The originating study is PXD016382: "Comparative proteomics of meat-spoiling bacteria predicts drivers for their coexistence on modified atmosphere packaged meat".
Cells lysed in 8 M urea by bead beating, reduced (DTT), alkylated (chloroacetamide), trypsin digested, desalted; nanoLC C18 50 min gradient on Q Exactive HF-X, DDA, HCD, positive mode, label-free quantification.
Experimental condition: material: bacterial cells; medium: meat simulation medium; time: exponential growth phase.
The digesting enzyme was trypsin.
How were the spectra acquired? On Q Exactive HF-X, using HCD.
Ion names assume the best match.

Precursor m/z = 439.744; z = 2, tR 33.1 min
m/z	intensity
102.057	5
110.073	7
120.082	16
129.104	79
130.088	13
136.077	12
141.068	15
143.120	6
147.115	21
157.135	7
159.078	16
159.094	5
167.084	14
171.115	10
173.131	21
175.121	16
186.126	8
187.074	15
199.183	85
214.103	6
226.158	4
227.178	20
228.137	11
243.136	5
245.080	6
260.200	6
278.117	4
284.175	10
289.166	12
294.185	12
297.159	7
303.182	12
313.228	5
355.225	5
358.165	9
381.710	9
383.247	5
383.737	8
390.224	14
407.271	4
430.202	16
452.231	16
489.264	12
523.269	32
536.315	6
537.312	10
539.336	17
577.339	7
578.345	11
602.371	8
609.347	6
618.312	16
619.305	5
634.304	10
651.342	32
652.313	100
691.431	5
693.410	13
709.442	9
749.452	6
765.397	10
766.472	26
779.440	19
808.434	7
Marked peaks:
102.057,immonium E
136.077,immonium Y
175.121,y1
199.183,a2
227.178,b2
278.117,int(YGG)
289.166,y3
452.231,y4
523.269,y5
634.304,y6-H2O
652.313,y6
765.397,y7
Candidate sequences: {"LIEAYGGR": "99%"}
Mods: none | Chemical formula: C39H63N11O12 | Calculated mass: 877.4658 Da | Intensity explained: 34% | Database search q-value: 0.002 | Observed mass: 877.473 Da | Peptide ends: one end was not made by the enzyme | Stretches of unproven order: none